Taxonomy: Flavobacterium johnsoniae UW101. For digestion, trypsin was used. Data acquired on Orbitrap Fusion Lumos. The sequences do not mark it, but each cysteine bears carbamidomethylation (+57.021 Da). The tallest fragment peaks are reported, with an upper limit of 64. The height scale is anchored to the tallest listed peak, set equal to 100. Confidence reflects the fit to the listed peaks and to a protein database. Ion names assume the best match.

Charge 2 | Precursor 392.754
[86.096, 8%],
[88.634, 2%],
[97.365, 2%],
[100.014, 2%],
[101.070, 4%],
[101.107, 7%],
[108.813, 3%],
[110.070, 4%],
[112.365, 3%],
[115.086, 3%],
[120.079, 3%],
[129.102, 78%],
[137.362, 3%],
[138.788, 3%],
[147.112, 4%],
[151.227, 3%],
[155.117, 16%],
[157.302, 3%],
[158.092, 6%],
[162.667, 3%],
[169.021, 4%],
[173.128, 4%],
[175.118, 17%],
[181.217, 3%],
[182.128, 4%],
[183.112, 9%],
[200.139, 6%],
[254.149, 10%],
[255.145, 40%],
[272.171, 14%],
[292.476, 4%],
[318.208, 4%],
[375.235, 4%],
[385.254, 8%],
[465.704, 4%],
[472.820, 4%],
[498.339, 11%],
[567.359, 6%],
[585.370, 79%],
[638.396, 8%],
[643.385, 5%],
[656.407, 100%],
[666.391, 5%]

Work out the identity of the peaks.
175.12 -> y1+ | 272.17 -> y2+ | 385.25 -> y3+ | 498.34 -> y4+ | 585.37 -> y5+ | 656.41 -> y6+ | 200.14 -> b2+ | 158.09 -> y1-NH3+ | 255.15 -> y2-NH3+ | 567.36 -> y5-H2O+ | 638.40 -> y6-H2O+ | 182.13 -> b2-H2O+ | 183.11 -> b2-NH3+ | 101.11 -> a1+ | 86.10 -> immonium L/I

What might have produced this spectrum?
* KASIIPR	99%

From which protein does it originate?
Cl-channel, voltage-gated family protein (Fjoh_4507, A5FBB2), residues 105 to 111.

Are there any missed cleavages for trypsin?
Cleavage did not occur after K1; the total is 1.